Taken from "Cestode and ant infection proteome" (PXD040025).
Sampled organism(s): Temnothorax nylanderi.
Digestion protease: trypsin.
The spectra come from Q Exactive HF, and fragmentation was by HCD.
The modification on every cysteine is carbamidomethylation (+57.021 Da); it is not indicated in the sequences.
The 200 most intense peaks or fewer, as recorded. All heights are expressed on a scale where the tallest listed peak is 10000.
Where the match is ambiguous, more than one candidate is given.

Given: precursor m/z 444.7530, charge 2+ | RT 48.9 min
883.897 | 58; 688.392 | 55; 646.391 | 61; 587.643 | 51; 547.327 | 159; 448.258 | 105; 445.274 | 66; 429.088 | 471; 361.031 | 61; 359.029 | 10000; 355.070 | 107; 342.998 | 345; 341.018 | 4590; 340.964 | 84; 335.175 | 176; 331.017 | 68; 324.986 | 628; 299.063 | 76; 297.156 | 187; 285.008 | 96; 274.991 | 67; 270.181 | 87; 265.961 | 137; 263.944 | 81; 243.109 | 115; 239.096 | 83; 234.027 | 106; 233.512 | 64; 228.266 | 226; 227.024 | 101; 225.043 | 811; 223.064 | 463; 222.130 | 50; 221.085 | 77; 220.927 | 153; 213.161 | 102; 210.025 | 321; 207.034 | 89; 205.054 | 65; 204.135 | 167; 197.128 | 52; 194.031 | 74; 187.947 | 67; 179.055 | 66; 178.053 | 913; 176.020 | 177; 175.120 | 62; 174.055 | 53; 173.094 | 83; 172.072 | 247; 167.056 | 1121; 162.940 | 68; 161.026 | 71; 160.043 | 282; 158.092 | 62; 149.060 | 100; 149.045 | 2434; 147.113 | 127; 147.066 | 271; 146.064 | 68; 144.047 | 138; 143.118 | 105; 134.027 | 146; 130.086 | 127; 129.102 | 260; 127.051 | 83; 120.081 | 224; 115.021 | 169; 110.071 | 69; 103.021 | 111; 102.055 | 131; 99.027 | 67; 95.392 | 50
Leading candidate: GNAVVLMGK
Reliability: 90%
Molecular formula: C38H69N11O11S; Precursor error: +1.8 ppm; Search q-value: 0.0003
Identified fragments: y1-H2O 129.102, y1-NH3 130.086, y1 147.113, b2 172.072, y2 204.135, b3 243.109, y3 335.175, y4 448.258, y5 547.327, y6 646.391